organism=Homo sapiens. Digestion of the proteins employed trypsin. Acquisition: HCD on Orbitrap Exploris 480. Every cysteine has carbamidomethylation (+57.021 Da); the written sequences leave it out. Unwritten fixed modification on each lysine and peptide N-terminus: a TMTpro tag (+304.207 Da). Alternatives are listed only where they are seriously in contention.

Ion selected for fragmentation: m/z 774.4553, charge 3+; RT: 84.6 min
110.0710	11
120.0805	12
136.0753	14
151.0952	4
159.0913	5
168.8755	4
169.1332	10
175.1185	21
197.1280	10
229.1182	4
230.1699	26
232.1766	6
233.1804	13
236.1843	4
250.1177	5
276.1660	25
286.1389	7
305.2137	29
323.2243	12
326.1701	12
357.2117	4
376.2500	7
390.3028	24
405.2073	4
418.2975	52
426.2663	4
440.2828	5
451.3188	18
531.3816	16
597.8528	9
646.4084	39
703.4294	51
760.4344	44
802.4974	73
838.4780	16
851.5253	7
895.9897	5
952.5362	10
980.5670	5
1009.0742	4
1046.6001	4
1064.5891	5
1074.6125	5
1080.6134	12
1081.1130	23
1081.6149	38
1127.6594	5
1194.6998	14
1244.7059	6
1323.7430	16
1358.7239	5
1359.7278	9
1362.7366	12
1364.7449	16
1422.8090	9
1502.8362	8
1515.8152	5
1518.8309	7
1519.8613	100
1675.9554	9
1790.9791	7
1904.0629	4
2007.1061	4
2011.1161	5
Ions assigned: 175.1185 [y1 +R], 276.1660 [y2 +T], 851.5253 [y4 +KE(+14.02)], 426.2663 [y4^2], 980.5670 [y5 +E], 1081.6149 [y6 +T], 1194.6998 [y7 +I], 597.8528 [y7^2], 1323.7430 [y8 +E], 1422.8090 [y9 +V], 1519.8613 [y10 +P], 760.4344 [y10^2], 1675.9554 [y12 +GV], 838.4780 [y12^2], 1790.9791 [y13 +D], 895.9897 [y13^2], 1904.0629 [y14 +I], 952.5362 [y14^2], 418.2975 [b1 +I], 531.3816 [b2 +I], 646.4084 [b3 +D], 703.4294 [b4 +G], 802.4974 [b5 +V], 1127.6594 [b8 +PVE], 1064.5891 [y6-NH3], 1502.8362 [y10-NH3], 390.3028 [a1], 169.1332 [internal-VP-CO], 197.1280 [internal-VP], 229.1182 [internal-ID], 286.1389 [internal-IDG], 326.1701 [internal-PVE], 305.2137 [tag ion]
Rank 1: IIDGVPVEITEKE(+14.02)TR
Reliability: fairly high, 85%
Mods: methylation on E13 | Formula: C91[13C]14H179N21[15N]4O32 | Precursor error: -2.5 ppm | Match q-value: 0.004 | Protein: Periostin (POSTN, Q15063) | Observed mass: 2320.344 Da